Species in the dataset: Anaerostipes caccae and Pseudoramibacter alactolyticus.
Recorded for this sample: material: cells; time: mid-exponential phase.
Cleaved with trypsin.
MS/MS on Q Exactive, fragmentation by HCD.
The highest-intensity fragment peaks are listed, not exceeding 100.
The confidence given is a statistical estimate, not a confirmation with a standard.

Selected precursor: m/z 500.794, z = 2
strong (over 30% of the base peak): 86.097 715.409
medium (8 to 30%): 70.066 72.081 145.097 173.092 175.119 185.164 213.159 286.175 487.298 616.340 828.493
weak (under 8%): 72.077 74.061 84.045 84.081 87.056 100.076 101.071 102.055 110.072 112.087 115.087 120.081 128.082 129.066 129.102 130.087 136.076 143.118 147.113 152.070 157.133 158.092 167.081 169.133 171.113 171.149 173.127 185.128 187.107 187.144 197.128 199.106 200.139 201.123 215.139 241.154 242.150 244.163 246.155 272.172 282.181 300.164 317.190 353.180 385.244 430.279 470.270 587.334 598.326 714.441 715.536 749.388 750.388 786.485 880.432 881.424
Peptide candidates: {"TAIVEGLAAR": "firm, 99%"}
Mods: none
Chemical formula: C43H77N13O14
Theoretical neutral mass: 999.5713 Da
Intensity explained: 79%
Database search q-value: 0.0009
Observed mass: 999.573 Da
Fragment assignments:
86.097: imm. L/I
715.409: y_7
616.340: y_6
173.092: b_2
145.097: a_2
185.164: internal IV-28
72.081: imm. V
487.298: y_5
286.175: b_3
175.119: y_1
828.493: y_8
213.159: internal IV
74.061: a_1
84.045: imm. E-18
185.128: internal AI
300.164: y_3-17
157.133: internal AI-28
598.326: y_6-18
246.155: y_2
102.055: imm. E
317.190: y_3
112.087: imm. R-17
158.092: y_1-17
143.118: internal GL-28
385.244: b_4
242.150: internal GLA
171.113: internal GL
470.270: y_5-17
430.279: y_4